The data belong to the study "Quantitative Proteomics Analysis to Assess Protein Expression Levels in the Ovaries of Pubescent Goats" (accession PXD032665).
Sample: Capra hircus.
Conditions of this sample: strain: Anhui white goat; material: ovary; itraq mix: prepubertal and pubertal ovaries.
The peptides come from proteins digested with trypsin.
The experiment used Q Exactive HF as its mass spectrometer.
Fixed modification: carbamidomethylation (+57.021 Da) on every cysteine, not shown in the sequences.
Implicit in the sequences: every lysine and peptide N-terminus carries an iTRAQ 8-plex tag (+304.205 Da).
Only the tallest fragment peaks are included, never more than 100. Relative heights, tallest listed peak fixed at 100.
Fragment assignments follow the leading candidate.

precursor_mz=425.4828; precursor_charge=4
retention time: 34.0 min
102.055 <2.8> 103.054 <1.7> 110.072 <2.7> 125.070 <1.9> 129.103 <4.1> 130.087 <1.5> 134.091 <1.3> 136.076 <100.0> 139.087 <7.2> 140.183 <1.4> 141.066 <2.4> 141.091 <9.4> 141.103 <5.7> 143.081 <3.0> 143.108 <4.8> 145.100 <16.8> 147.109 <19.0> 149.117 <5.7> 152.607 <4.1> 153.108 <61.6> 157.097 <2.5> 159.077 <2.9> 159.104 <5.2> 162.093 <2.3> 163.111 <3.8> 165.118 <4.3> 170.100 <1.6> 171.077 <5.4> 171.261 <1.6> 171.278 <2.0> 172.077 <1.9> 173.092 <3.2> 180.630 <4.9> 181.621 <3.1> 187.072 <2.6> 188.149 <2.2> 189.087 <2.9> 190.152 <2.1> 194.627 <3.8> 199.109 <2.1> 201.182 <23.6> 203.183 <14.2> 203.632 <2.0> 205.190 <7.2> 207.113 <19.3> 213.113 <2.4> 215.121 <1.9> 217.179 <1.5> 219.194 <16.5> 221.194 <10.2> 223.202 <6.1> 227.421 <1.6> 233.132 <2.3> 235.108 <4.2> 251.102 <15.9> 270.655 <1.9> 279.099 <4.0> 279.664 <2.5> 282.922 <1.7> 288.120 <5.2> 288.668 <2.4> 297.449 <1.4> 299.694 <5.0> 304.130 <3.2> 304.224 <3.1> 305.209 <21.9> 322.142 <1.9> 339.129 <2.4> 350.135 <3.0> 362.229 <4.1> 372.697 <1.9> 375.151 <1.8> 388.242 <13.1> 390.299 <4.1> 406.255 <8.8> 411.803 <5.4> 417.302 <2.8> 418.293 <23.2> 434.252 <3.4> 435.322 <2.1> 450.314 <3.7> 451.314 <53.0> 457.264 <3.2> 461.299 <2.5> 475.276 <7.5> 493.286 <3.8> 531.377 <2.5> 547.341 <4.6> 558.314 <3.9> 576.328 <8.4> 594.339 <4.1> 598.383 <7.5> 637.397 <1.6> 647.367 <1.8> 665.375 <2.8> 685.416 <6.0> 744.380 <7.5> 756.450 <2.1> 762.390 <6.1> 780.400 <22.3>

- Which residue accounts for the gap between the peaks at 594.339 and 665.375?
  gap=71.036; residue=alanine (A); residue mass=71.037

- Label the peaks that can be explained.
  136.076 -> Y immonium, 299.694 -> y2++, 305.209 -> intact tag, 350.135 -> int. ADY, 375.151 -> int. STAD, 406.255 -> b1, 451.314 -> y1, 475.276 -> b2-H2O, 493.286 -> b2, 576.328 -> b3-H2O, 594.339 -> b3, 598.383 -> y2, 647.367 -> b4-H2O, 665.375 -> b4, 685.416 -> y3, 756.450 -> y4, 762.390 -> b5-H2O, 780.400 -> b5

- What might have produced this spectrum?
  * TSTADYASFK | 0.99

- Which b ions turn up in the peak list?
  b1, b2, b3, b4 and b5.

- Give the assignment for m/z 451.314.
  m/z 451.314 is due to y1, that is, the last residue (K), charge 1+.

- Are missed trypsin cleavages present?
  The peptide contains none.